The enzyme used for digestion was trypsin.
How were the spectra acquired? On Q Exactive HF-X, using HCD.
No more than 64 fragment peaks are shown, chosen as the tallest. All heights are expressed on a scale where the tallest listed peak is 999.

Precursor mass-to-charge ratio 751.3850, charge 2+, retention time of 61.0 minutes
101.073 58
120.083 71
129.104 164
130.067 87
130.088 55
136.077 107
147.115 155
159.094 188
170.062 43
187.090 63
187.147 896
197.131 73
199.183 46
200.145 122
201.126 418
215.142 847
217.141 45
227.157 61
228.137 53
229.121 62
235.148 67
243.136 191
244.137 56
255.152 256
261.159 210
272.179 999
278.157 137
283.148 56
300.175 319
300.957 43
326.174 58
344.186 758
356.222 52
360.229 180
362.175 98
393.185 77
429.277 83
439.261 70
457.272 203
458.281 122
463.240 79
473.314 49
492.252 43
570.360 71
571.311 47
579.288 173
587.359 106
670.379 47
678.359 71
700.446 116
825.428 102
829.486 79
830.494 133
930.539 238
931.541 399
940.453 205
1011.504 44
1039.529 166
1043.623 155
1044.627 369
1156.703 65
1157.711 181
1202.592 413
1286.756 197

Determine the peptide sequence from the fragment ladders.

Taking the precursor at m/z 751.3850 with its charge of 2+, we get a neutral mass of 1500.755 Da.

y ions: C-terminus first, starting mass water plus a proton (19.018):
y1 147.115: +128.097 = K
y2 278.157: +131.042 = M
y3 393.185: +115.028 = D
y4 492.252: +99.067 = V
y5 579.288: +87.036 = S
y6 678.359: +99.071 = V
y7 825.428: +147.069 = F
y8 940.453: +115.025 = D
y9 1039.529: +99.076 = V
y10 1202.592: +163.063 = Y
What is left from the last y ion to MH+: 299.17 = perhaps L/I + W (order unknown)

b series, read from the N-terminus, beginning at a proton (1.007):
b2 300.175: +299.168 = perhaps L/I + W (order unknown)
b3 463.240: +163.065 = Y

That gives (299.168 Da)YVDFVSVDMK; these steps do not settle the rest.

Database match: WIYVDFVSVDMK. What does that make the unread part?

299.168 Da is WI, whose residues add up to 299.163.
Peptide mass: 1500.732 Da (calculated).

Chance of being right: 99%
What each peak is: 147.12 y1; 278.16 y2; 393.19 y3; 492.25 y4; 579.29 y5; 678.36 y6; 825.43 y7; 940.45 y8; 1039.53 y9; 1202.59 y10; 300.18 b2; 463.24 b3; 129.10 y1-H2O; 130.09 y1-NH3; 272.18 a2; 362.18 int(VDF); 120.08 immonium F; 136.08 immonium Y; 159.09 immonium W
Looks chimeric with: TLEILTELNIVNK (2+), giving 215.14 b2; 261.16 y2; 344.19 b3; 360.23 y3; 457.27 b4; 473.31 y4; 570.36 b5; 587.36 y5; 700.45 y6; 829.49 y7; 930.54 y8; 1043.62 y9; 1156.70 y10